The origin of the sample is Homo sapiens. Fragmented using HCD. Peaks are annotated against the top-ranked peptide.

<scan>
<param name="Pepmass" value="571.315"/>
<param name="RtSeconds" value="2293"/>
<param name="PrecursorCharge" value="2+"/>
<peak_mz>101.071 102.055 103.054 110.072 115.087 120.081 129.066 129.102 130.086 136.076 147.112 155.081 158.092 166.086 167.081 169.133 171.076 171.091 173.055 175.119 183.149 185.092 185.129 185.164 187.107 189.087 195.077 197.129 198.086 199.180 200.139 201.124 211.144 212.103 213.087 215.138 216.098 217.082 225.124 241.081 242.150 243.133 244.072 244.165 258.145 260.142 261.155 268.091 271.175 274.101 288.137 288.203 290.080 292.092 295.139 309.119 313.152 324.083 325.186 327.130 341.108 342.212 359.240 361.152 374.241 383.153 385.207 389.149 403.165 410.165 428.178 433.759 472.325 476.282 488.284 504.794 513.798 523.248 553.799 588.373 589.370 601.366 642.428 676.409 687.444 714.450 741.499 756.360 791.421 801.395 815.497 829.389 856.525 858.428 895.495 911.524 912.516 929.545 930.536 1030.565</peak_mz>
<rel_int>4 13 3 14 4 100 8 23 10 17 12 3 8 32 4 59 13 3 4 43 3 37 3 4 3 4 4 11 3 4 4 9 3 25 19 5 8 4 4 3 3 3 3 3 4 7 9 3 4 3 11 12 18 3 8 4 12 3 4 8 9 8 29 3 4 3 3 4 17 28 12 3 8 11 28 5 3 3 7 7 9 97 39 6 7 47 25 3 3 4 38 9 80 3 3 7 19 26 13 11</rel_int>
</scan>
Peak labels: 102.055 (immonium E) | 158.092 (y1-NH3) | 175.119 (y1) | 185.092 (a2) | 195.077 (b2-H2O) | 213.087 (b2) | 271.175 (y2-NH3) | 288.203 (y2) | 295.139 (int PNT-H2O) | 309.119 (b3-H2O) | 313.152 (int PNT) | 327.130 (b3) | 342.212 (y3-NH3) | 359.240 (y3) | 410.165 (b4-H2O) | 428.178 (b4) | 488.284 (y4) | 504.794 (y9-H2O^2) | 513.798 (y9^2) | 523.248 (b5-H2O) | 601.366 (y5) | 714.450 (y6) | 815.497 (y7) | 911.524 (y8-H2O) | 912.516 (y8-NH3) | 929.545 (y8)
Proposed peptide: DPNTIIEALR (99%)
Mods: none; Theoretical neutral mass: 1140.6139 Da; Matched intensity: 40%; Backbone bonds with an ion: 9 of 9